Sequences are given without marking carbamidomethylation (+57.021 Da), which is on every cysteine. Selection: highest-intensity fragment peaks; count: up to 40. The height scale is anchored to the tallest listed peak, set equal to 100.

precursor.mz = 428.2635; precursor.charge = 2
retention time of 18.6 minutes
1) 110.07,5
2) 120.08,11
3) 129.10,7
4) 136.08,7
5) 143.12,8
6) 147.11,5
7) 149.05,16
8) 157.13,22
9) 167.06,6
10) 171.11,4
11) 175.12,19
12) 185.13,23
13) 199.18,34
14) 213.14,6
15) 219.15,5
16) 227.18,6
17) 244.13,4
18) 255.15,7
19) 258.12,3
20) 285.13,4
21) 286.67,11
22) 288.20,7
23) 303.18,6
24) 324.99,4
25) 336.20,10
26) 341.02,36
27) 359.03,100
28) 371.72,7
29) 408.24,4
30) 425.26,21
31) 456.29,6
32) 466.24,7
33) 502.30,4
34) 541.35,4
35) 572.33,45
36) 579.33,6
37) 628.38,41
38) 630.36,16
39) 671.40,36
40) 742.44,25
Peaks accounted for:
  572.33 y_4
  671.40 y_5
  742.44 y_6
  185.13 b_2
  157.13 a_2
  425.26 y_3
  175.12 y_1
  120.08 F immonium
  286.67 y_4++
  336.20 y_5++
  143.12 int AV-CO
  288.20 y_2
  371.72 y_6++
  110.07 H immonium
  285.13 int FH
  408.24 y_3-NH3
  171.11 int AV
Best candidate: LAVFHLR
Match confidence: 0.99
Modifications: none | Elemental formula: C41H66N12O8 | Error: -0.2 ppm | Explained intensity: 44% | Source protein: Ribonucleoside-diphosphate reductase (VC_1256, Q9KSK0)

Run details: Source organism: Vibrio cholerae O1 biovar El Tor str. N16961. The sample: strain: N16961; material: membrane fraction; fraction: gel band 10. The protease here was trypsin. Data were collected on Orbitrap Fusion Lumos.